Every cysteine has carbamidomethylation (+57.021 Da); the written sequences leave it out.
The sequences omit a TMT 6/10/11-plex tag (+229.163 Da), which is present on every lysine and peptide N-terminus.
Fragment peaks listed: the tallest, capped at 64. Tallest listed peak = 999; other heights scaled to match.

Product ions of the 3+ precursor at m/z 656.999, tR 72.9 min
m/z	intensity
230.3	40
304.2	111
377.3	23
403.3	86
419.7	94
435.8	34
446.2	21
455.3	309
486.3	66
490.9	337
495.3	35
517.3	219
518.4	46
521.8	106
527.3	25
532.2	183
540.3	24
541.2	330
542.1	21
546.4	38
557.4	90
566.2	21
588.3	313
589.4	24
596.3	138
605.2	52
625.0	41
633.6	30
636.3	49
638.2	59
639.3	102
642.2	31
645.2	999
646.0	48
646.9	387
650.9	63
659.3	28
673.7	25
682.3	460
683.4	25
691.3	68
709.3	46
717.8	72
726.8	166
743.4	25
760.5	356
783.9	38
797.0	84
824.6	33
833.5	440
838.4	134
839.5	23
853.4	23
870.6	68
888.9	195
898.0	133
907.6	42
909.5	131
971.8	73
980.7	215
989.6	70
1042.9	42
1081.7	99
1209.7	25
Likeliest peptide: GSATYEAATQTAANVER
Certainty: 99%
Modified residues: only the fixed ones; Calculated monoisotopic mass: 1967.9751 Da; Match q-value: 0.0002; Order not fixed by the main ion series: G1-T4
Assignments: y2 (304.2), y3 (403.3), b6^2 (419.7), y8-H2O^2 (435.8), b7^2 (455.3), y9-H2O^2 (486.3), b8^2 (490.9), y9^2 (495.3), y4 (517.3), y10-H2O^2 (521.8), b9-H2O^2 (532.2), b9^2 (541.2), b4 (546.4), y11-H2O^2 (557.4), y5 (588.3), y5 isotope (589.4), b10-H2O^2 (596.3), b11-H2O^2 (646.9), y6 (659.3), b12-H2O^2 (682.3), b5 (709.3), b13^2 (726.8), y7-NH3 (743.4), y7 (760.5), b14^2 (783.9), b15-H2O^2 (824.6), b15^2 (833.5), b6 (838.4), b6 isotope (839.5), b16^2 (898.0), b7 (909.5), y9 (989.6), b9 (1081.7), b10 (1209.7)

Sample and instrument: The analysed material came from Paratrimastix pyriformis. Sample details: material: cells; tmt channels: differential centrifugation subcellular fractions (LOPIT). The digesting enzyme was trypsin. Acquisition details: instrument Orbitrap Fusion, fragmentation CID. Expect fragment mass errors of up to 0.5 m/z.